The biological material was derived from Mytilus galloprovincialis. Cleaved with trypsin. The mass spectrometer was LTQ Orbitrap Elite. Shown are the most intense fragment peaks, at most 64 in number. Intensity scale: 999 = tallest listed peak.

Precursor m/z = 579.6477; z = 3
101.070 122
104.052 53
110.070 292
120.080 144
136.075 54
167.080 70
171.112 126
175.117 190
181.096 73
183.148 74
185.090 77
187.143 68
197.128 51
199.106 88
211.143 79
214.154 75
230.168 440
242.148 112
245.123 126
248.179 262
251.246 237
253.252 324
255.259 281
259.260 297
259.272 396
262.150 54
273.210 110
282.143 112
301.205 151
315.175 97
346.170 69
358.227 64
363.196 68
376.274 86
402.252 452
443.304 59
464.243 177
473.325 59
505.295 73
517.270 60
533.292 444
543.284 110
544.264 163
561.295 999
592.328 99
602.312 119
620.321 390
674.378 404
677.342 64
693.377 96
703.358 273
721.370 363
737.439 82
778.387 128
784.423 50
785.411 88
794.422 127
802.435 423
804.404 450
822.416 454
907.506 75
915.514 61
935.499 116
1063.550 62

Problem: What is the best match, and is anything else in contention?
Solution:
* [TMT6plex]-ATMSTTLQLPTTSR | 99%

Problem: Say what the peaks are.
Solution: imm Q at 101.070, imm M at 104.052, int(PT-CO) at 171.112, y1 at 175.117, int(PT-H2O) at 181.096, int(LP-CO) at 183.148, int(PT) at 199.106, int(LP) at 211.143, int(LQ-CO) at 214.154, whole tag at 230.168, int(LQ) at 242.148, y2-NH3 at 245.123, y2 at 262.150, a1 at 273.210, b1 at 301.205, y3-NH3 at 346.170, y3 at 363.196, b2 at 402.252, y4 at 464.243, a3 at 505.295, b3 at 533.292, y5-H2O at 543.284, y5-NH3 at 544.264, y5 at 561.295, a4 at 592.328, b4-H2O at 602.312, b4 at 620.321, y6 at 674.378, a5 at 693.377, b5-H2O at 703.358, b5 at 721.370, y7-H2O at 784.423, y7-NH3 at 785.411, a6 at 794.422, y7 at 802.435, b6-H2O at 804.404, b6 at 822.416, a7 at 907.506, y8 at 915.514, b7 at 935.499, b8 at 1063.550